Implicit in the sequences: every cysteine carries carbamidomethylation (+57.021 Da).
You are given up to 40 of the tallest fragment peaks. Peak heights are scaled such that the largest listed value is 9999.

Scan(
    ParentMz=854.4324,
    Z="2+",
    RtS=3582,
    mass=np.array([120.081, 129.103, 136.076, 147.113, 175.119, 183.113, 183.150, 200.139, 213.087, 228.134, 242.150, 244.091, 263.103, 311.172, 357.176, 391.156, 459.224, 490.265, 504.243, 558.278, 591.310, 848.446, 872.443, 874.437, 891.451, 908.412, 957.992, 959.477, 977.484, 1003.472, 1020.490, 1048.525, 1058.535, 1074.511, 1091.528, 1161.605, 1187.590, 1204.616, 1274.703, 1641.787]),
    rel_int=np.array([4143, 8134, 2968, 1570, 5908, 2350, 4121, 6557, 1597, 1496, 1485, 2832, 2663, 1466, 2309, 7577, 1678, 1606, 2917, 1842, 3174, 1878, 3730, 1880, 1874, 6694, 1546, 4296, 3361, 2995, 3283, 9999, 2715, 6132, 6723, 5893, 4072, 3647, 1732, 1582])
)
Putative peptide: FDQLLAEEK(carb)TVSER
Confidence: 85%
Calculated monoisotopic mass: 1706.8475 Da
Mass error: +1.6 ppm
Intensity explained: 46%
Cleavages seen: 9 of 13
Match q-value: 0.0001
Protein: Myosin motor domain-containing protein (DPMN_026642, A0A9D4RDQ0)
Position in protein: 1346-1359
Observed mass: 1706.850 Da
Assignments: 120.081 = F immonium; 175.119 = y1; 242.150 = int(QL); 244.091 = int(DQ); 263.103 = b2; 357.176 = int(DQL); 391.156 = b3; 490.265 = y4; 504.243 = b4; 591.310 = y5; 874.437 = y7-NH3; 891.451 = y7; 1003.472 = y8-NH3; 1020.490 = y8; 1074.511 = y9-NH3; 1091.528 = y9; 1187.590 = y10-NH3; 1204.616 = y10

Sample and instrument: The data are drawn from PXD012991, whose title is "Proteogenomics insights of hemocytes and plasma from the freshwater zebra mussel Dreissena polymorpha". Material from Dreissena polymorpha was analysed. The peptides come from proteins digested with trypsin. Instrument used: Q Exactive.